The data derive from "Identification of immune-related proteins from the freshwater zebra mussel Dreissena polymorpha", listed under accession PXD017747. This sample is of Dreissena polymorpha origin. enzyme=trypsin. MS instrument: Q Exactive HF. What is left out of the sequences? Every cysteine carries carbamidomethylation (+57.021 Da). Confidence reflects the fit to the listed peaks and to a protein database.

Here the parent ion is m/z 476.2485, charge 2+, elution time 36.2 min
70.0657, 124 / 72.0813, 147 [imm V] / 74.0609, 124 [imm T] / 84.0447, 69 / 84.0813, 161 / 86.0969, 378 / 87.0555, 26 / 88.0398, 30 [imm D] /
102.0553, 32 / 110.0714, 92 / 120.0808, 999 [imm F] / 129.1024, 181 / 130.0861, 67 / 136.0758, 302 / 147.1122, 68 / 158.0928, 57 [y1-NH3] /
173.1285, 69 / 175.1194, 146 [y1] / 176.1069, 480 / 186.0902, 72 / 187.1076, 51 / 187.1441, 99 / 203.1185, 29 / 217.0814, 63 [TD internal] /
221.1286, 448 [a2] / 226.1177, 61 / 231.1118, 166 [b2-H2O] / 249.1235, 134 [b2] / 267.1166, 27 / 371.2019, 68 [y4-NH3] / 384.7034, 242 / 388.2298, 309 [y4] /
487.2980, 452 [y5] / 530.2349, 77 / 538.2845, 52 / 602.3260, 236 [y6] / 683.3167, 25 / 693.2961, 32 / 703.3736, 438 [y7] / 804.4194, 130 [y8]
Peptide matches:
* FTTDVGGVR, 0.99
PTMs: none; Chemical formula: C41H66N12O14; Error: +0.3 ppm; Share of listed intensity explained: 58%; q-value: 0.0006; Source protein: Uncharacterized protein (DPMN_031324, A0A9D4RH80); Observed mass: 950.482 Da; Order taken from the database: G6-V8